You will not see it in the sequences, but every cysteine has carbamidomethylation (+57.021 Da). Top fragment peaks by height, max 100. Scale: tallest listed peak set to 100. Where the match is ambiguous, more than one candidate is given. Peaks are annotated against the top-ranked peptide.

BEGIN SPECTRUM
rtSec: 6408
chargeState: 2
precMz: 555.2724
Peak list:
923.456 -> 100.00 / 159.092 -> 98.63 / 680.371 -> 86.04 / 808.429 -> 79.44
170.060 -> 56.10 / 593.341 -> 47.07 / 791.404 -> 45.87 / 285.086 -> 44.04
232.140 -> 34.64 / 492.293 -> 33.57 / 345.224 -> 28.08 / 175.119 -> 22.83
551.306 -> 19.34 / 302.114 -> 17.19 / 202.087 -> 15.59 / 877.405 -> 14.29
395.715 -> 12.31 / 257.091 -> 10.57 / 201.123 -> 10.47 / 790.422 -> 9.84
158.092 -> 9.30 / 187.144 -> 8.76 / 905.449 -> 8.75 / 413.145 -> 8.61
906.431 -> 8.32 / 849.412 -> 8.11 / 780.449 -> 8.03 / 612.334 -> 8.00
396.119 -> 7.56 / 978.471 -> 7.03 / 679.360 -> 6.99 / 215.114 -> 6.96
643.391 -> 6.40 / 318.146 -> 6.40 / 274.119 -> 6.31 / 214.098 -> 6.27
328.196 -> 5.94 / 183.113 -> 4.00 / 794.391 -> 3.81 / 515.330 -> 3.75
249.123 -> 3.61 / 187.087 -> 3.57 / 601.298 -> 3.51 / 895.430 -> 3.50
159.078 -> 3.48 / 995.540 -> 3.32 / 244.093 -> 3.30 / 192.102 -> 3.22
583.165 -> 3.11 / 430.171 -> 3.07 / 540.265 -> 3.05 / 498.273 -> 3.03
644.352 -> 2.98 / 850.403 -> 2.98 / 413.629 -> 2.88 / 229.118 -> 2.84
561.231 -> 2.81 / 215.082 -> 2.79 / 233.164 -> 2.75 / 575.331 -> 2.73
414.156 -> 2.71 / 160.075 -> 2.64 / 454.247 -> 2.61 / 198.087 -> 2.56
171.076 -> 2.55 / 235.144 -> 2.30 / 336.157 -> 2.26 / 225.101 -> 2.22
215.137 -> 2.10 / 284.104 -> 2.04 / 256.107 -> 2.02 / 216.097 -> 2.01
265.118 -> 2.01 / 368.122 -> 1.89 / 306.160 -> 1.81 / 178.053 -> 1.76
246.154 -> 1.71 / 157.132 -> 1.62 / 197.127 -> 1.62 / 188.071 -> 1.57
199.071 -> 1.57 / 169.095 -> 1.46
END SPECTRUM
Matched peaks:
175.119: y1 +R
232.140: y2 +G
345.224: y3 +I
492.293: y4 +F
593.341: y5 +T
680.371: y6 +S
808.429: y7 +Q
923.456: y8 +D
302.114: b2 +WD
430.171: b3 +Q
158.092: y1-NH3
215.114: y2-NH3
328.196: y3-NH3
575.331: y5-H2O
790.422: y7-H2O
791.404: y7-NH3
395.715: y7-H2O^2+
905.449: y8-H2O
906.431: y8-NH3
284.104: b2-H2O
413.145: b3-NH3
274.119: a2
198.087: internal-QS-H2O
216.097: internal-QS
244.093: internal-DQ
249.123: internal-TF
318.146: internal-STF-H2O
336.157: internal-STF
159.092: W immonium
Peptide: WDQSTFIGR
Confidence: 50%
Next best: WDQSTFLGR (50%)
Mass alone cannot separate the I and L versions.
Another precursor seems to contribute: VSREEFEWVYTDQPHAAR/4 at m/z 555.77, with y2 246.154, y5 551.306, b5 601.298, y6 679.360, y7 794.391, b7 877.405

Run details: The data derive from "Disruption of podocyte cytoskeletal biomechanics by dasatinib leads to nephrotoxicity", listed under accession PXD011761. The specimen is from Mus musculus. Sample details: strain: conditionally immortalized mouse podocyte line; material: differentiated podocytes (cultured cells); treatment: dasatinib; dose: 2 µM; time: 1 h treatment; extract: phosphotyrosine immunoprecipitation, in-gel trypsin digest. Digestion of the proteins employed trypsin. Tandem mass spectra were obtained on Q Exactive.